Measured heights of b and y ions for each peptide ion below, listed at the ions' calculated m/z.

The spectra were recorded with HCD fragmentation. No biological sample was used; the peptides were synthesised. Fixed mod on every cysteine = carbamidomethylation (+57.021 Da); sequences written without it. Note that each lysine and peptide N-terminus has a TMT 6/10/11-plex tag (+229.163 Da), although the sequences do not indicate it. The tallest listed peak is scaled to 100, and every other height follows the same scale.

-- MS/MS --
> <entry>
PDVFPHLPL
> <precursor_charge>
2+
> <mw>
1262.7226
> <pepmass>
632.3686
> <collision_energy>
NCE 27
mass/charge  height       ion
======================================
229.155      53           y2
342.239      6            y3
442.250      3            b2
461.753      100          b6^2
518.295      58           b7^2
541.318      3            b3
576.350      2            y5
688.387      14           b4
785.440      2            b5
922.498      10           b6
1035.583     22           b7

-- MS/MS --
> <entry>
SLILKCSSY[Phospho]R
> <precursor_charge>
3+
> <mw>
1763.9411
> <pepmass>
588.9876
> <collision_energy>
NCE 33
mass/charge  height       ion
======================================
175.119      76           y1
317.202      33           b1
418.149      5            y2
430.286      29           b2
505.181      8            y3
507.360      100          b5^2
543.370      38           b3
555.254      24           y6^2
587.375      48           b6^2
592.213      14           y4
611.796      31           y7^2
630.891      32           b7^2
656.454      11           b4
668.338      20           y8^2
674.407      37           b8^2
724.880      17           y9^2
752.243      10           y5
795.922      50           b9^2

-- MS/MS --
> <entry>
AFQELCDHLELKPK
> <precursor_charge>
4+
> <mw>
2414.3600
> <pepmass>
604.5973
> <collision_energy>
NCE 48
mass/charge  height       ion
======================================
301.207      36           b1
376.276      20           y1
415.797      6            y3^2
448.276      53           b2
472.339      18           y4^2
473.328      100          y2
536.860      21           y5^2
576.334      54           b3
593.402      16           y6^2
615.792      8            b8^2
661.932      4            y7^2
705.377      75           b4
818.461      19           b5
830.586      4            y3
943.670      2            y4
978.492      5            b6
1072.713     4            y5
1093.519     24           b7
1185.797     2            y6

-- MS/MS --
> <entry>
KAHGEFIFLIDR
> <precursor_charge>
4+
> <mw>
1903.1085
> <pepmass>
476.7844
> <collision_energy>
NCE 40
mass/charge  height       ion
======================================
175.119      45           y1
265.846      14           b3^3
284.853      8            b4^3
290.146      9            y2
294.218      4            b1^2
327.868      14           b5^3
329.736      18           b2^2
376.890      3            b6^3
398.266      24           b3^2
403.230      27           y3
426.776      31           b4^2
491.298      100          b5^2
516.314      29           y4
564.832      32           b6^2
587.428      4            b1
621.374      5            b7^2
658.465      2            b2
663.382      34           y5
776.466      4            y6
981.588      1            b5

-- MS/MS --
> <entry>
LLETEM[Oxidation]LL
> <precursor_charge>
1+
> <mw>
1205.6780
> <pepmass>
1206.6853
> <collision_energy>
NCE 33
mass/charge  height       ion
======================================
343.254      63           b1
392.221      1            y3
456.338      58           b2
585.381      87           b3
686.429      46           b4
815.471      100          b5
962.507      33           b6
1075.591     18           b7

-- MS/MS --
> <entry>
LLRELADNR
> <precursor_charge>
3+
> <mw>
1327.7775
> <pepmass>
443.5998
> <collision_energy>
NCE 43
mass/charge  height       ion
======================================
175.119      34           y1
289.162      100          y2
306.723      12           b3^2
343.254      36           b1
371.245      13           b4^2
404.189      8            y3
427.787      7            b5^2
456.338      17           b2
463.305      7            b6^2
475.226      16           y4
493.773      2            y8^2
520.819      21           b7^2
577.840      3            b8^2
588.310      10           y5
717.353      7            y6
741.482      2            b4